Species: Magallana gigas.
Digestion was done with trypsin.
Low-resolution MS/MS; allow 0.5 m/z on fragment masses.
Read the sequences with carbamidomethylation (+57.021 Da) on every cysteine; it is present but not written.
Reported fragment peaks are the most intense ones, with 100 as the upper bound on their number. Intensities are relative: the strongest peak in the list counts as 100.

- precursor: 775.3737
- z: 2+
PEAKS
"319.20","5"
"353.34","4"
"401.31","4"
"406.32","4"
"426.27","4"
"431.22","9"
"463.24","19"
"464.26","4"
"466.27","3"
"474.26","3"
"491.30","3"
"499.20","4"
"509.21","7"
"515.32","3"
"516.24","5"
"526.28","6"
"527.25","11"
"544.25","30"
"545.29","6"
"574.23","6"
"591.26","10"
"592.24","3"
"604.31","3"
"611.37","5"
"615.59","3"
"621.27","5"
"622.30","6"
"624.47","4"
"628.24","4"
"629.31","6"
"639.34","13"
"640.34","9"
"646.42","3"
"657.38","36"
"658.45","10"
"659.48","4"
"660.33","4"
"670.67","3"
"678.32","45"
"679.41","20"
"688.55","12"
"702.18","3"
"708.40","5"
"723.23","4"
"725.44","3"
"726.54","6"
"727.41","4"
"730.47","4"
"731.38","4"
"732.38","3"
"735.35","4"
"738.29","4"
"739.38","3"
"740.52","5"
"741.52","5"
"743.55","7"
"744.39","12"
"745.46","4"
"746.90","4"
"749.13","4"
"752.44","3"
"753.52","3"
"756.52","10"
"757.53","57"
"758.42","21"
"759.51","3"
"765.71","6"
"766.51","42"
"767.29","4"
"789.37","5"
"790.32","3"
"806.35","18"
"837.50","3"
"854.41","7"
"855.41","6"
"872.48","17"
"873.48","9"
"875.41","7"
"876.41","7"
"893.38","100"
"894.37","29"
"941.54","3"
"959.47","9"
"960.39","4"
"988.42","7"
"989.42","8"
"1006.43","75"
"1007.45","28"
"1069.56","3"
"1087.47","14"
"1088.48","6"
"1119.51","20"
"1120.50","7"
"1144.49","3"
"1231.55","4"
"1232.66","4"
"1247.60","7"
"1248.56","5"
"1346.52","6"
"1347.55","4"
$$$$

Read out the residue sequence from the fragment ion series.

The precursor, m/z 775.3737 with charge state 2+, has neutral mass 1548.733 Da.

From a start of water plus a proton (19.018), the y ions read from the C-terminal end:
y? 319.20: +300.18 = a gap that could be H + Y, or N + W
y? 406.32: +87.12 = S
y? 463.24: +56.92 = G
y? 591.26: +128.02 = K/Q
y? 678.32: +87.06 = S
y? 806.35: +128.03 = K/Q
y? 893.38: +87.03 = S
y? 1006.43: +113.05 = L/I
y? 1119.51: +113.08 = L/I
y? 1247.60: +128.09 = K/Q
Going from the last y ion to the whole peptide (MH+): 302.14 = a stretch of undetermined residues

b series, reading in from the N-terminus, initial value a proton (1.007):
b? 431.22: +430.21 = a stretch of undetermined residues
b? 544.25: +113.03 = L/I
b? 657.38: +113.13 = L/I
b? 744.39: +87.01 = S
b? 872.48: +128.09 = K/Q
b? 959.47: +86.99 = S
b? 1087.47: +128.00 = K/Q
b? 1144.49: +57.02 = G
b? 1231.55: +87.06 = S
b? 1346.52: +114.97 = D
(MH+ - H2O) less the final b ion: 185.21 = a gap that could be A + N, or G + K/Q

Partial sequence: (302.14 Da)(K/Q)LLS(K/Q)S(K/Q)GSD(185.21 Da). L = Leu or Ile.

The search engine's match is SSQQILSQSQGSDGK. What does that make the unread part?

SSQ accounts for the 302.14 gap (calc. 302.123).
GK accounts for the 185.21 gap (calc. 185.116).
Calculated mass 1548.738 Da; observed 1548.733 Da.

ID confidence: confident
Explained peaks:
mz,ion
319.20,y3+
406.32,y4+
431.22,b4+
463.24,y5+
464.26,y5+ isotope
516.24,a5+
526.28,b5-H2O+
527.25,b5-NH3+
544.25,b5+
545.29,b5+ isotope
574.23,y6-NH3+
591.26,y6+
592.24,y6+ isotope
629.31,a6+
639.34,b6-H2O+
657.38,b6+
658.45,b6+ isotope
678.32,y7+
679.41,y7+ isotope
688.55,y13++
744.39,b7+
745.46,b7+ isotope
766.51,precursor-H2O++
789.37,y8-NH3+
790.32,y8-NH3+ isotope
806.35,y8+
854.41,b8-H2O+
872.48,b8+
873.48,b8+ isotope
875.41,y9-H2O+
893.38,y9+
894.37,y9+ isotope
941.54,b9-H2O+
959.47,b9+
960.39,b9+ isotope
988.42,y10-H2O+
989.42,y10-NH3+
1006.43,y10+
1007.45,y10+ isotope
1069.56,b10-H2O+
1087.47,b10+
1088.48,b10+ isotope
1119.51,y11+
1120.50,y11+ isotope
1144.49,b11+
1231.55,b12+
1247.60,y12+
1248.56,y12+ isotope
1346.52,b13+
1347.55,b13+ isotope